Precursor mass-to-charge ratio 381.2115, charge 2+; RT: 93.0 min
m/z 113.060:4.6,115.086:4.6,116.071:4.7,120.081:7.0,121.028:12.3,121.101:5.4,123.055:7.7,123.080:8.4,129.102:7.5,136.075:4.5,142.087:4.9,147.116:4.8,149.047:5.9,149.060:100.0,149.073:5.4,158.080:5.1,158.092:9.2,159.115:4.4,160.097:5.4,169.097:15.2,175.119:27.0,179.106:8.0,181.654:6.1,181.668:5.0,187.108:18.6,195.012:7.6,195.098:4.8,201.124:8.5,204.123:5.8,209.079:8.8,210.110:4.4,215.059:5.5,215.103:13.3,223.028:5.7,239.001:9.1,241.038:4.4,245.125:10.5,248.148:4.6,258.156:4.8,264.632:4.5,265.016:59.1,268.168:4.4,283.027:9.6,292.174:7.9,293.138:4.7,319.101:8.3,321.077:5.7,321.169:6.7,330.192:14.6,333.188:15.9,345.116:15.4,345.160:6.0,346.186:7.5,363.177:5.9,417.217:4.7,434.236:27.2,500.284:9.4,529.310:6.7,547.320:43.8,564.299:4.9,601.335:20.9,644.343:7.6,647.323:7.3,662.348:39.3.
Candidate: VDLTASR (confident)
Modified residues: none
Formula: C31H56N10O12
Precursor error: +0.7 ppm
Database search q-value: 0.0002
Protein match: Pyrroline-5-carboxylate reductase (proC, P9WHU7)
Protein's organism: Mycobacterium tuberculosis
Neutral mass: 760.408 Da
Order not fixed by the main ion series: A5-S6
Ions assigned: 547.320 is y5; 662.348 is y6; 434.236 is y4; 175.119 is y1; 187.108 is a2; 333.188 is y3; 215.103 is b2; 245.125 is y2-NH3; 158.092 is y1-NH3; 644.343 is y6-H2O; 529.310 is y5-H2O

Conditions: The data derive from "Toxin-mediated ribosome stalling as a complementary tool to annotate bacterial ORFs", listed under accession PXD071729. The sample derives from Mycobacterium tuberculosis H37Rv. The proteins underwent trypsin digestion. Instrument used: Orbitrap Eclipse.